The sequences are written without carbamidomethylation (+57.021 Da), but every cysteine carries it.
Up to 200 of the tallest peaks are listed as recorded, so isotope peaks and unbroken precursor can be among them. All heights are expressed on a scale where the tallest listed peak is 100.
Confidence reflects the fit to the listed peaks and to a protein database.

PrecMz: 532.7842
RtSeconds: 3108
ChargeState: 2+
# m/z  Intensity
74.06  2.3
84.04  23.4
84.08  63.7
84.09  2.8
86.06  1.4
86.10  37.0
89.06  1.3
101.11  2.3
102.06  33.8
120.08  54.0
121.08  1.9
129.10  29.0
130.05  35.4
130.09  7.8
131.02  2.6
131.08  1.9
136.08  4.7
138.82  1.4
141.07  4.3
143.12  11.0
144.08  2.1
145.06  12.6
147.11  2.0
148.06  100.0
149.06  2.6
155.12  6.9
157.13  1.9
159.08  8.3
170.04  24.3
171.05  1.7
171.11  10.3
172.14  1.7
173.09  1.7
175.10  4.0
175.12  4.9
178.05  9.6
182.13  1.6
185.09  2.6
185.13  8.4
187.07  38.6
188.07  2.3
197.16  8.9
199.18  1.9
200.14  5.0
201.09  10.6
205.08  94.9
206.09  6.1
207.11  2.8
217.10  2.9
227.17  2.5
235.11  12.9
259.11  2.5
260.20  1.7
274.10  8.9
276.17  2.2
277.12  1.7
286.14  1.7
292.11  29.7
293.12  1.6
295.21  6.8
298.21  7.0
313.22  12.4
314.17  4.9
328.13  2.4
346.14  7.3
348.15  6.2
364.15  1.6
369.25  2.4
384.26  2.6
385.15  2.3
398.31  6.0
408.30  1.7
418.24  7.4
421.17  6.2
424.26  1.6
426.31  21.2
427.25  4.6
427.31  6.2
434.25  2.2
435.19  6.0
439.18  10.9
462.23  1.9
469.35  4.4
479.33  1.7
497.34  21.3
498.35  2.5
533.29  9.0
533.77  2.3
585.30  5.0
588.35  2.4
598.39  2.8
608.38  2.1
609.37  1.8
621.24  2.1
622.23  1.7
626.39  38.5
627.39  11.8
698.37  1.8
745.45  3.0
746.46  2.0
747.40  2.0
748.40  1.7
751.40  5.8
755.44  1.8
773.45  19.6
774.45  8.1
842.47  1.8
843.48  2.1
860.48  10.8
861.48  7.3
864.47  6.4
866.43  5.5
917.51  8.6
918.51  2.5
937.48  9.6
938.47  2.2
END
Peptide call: KALLAEFSGE
Estimated confidence: 0.99
Modified residues: none
Chemical formula: C48H77N11O16
Explained intensity: 77%
Cleavages seen: 8 of 9
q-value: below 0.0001
Source protein: Integration host factor (RAM_14000, A0A9R0NVA5)
Protein positions: 96-105
Taxon: Amycolatopsis mediterranei
Precursor neutral mass: 1063.554 Da
Labelled peaks: 148.06 is y1; 205.08 is y2; 292.11 is y3; 439.18 is y4; 200.14 is b2; 313.22 is b3; 426.31 is b4; 497.34 is b5; 626.39 is b6; 773.45 is b7; 860.48 is b8; 917.51 is b9; 130.05 is y1-H2O; 187.07 is y2-H2O; 274.10 is y3-H2O; 421.17 is y4-H2O; 182.13 is b2-H2O; 295.21 is b3-H2O; 408.30 is b4-H2O; 479.33 is b5-H2O; 608.38 is b6-H2O; 755.44 is b7-H2O; 101.11 is a1; 172.14 is a2; 398.31 is a4; 598.39 is a6; 745.45 is a7; 145.06 is int SG; 157.13 is int AL-CO; 173.09 is int AE-CO; 185.13 is int AL; 199.18 is int LL-CO; 201.09 is int AE; 207.11 is int FS-CO; 217.10 is int FS-H2O; 227.17 is int LL; 235.11 is int FS; 259.11 is int EF-H2O; 277.12 is int EF; 298.21 is int ALL; 314.17 is int LAE; 346.14 is int EFS-H2O; 348.15 is int AEF; 364.15 is int EFS; 427.25 is int LLAE; 435.19 is int AEFS; 84.04 is immonium E-H2O; 84.08 is immonium K-NH3; 86.10 is immonium L/I; 102.06 is immonium E; 120.08 is immonium F; 121.08 is immonium F 13C; 149.06 is y1 13C; 188.07 is y2-H2O 13C; 206.09 is y2 13C; 293.12 is y3 13C; 427.31 is b4 13C; 498.35 is b5 13C; 627.39 is b6 13C; 746.46 is a7 13C; 774.45 is b7 13C; 861.48 is b8 13C; 918.51 is b9 13C

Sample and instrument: The sample was obtained from Amycolatopsis mediterranei S699. Sample conditions: material: cells. Digestion: trypsin. The mass spectrometer used for acquisition was Q Exactive.